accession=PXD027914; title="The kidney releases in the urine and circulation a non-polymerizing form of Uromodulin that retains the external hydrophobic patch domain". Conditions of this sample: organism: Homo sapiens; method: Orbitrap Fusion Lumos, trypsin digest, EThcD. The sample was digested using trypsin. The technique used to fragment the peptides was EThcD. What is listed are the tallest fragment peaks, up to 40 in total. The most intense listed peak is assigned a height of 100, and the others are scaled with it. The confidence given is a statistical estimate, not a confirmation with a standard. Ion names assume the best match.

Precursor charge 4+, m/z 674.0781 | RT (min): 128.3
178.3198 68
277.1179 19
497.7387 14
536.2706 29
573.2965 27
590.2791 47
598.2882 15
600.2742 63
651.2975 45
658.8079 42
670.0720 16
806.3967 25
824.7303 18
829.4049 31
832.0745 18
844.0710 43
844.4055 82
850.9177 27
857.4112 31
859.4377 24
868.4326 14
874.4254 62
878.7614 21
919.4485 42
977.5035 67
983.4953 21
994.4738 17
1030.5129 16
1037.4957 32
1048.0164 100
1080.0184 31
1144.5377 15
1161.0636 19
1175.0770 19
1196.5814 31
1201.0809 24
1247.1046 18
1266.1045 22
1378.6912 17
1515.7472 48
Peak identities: 598.2882 (y11++), 1030.5129 (y18++), 806.3967 (y21+++ +LED), 600.2742 (z6), 857.4112 (z8 +KE), 994.4738 (z9 +H), 497.7387 (z9++), 590.2791 (z11++ +NA), 658.8079 (z12++ +H), 829.4049 (z15++ +EVL), 1080.0184 (z19++), 1144.5377 (z20++ +E), 1201.0809 (z21++ +L), 844.0710 (z22+++ +E), 277.1179 (b2 +FE), 536.2706 (c4), 651.2975 (c5 +D), 1037.4957 (c8 +C(+57.02)LI), 1378.6912 (c11 +EVL), 1515.7472 (c12 +H), 850.9177 (c14++ +NA), 919.4485 (c15++ +H), 983.4953 (c16++ +K), 1048.0164 (c17++ +E), 1161.0636 (c19++ +EP), 1196.5814 (c20++ +A), 1247.1046 (c21++ +T), 874.4254 (c22+++ +Q), 844.4055 (z22+++ iso1)
Putative peptide: FELEDC(+57.02)LIEVLHNAHKEEPATQA (99%)
Molecular formula: C117H181N31O40S
Error: +1.1 ppm
Matched intensity: 76%